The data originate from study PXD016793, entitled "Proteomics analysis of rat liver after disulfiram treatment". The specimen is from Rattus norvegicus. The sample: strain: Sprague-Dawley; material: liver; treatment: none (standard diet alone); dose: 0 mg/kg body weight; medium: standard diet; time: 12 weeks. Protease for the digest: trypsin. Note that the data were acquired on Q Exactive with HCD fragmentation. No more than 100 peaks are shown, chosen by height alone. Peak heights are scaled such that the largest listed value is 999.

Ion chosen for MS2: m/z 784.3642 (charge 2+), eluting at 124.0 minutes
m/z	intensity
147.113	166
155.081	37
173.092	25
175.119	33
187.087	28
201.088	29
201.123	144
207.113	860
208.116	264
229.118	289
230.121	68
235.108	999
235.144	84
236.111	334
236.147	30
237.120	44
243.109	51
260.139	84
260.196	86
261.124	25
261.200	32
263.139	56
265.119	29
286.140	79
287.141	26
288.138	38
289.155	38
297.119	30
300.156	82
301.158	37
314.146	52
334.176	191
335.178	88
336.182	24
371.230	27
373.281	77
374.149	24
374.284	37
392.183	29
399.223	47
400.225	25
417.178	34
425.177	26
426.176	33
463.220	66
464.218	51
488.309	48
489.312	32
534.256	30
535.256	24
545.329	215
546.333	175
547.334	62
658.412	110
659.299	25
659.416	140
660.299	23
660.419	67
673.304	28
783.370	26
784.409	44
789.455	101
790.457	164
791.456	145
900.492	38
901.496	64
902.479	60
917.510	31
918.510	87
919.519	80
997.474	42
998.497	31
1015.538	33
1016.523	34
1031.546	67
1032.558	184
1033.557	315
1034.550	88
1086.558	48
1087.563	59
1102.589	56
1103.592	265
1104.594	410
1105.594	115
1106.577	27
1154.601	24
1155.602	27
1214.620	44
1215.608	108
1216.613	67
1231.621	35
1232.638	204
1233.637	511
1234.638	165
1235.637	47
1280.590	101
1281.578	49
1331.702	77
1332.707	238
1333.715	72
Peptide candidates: {"TWGPEDVC(+57.02)SFLEK": "good"}
Modifications: carbamidomethylation on C8
Elemental formula: C70H102N16O23S
Calculated mass: 1566.7024 Da
Error: +7.3 ppm
Explained intensity: 5%
Bond coverage: 4 of 12
Order not shown by the fragments: T1-W2, G3-E5, D6-V7, C8-E12
Interpreted peaks: [(147.113, "y1"), (392.183, "y6^2"), (997.474, "y8"), (1280.590, "y11"), (288.138, "b2"), (371.230, "y3-H2O"), (260.139, "a2")]